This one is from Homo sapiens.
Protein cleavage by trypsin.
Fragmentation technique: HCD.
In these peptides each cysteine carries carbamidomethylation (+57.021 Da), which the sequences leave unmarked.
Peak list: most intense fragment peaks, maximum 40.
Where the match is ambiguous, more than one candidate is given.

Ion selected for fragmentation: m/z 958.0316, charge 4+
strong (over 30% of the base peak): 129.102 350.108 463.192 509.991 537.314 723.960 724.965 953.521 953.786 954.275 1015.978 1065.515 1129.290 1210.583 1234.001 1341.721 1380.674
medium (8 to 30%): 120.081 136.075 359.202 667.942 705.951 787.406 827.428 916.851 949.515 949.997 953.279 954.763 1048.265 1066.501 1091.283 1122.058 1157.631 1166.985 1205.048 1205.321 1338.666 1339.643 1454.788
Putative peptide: KSDIDEIVLVGGSTRIPKIQQLVKEFFNGKEPSR as its M+1 isotope
Probability: 0.60
Fragment matches: 120.08 is immonium F, 359.20 is y3, 787.41 is y7, 953.28 is parent-18^4, 953.52 is parent-17^4, 1210.58 is y10, 1234.00 is y33^3, 1338.67 is y11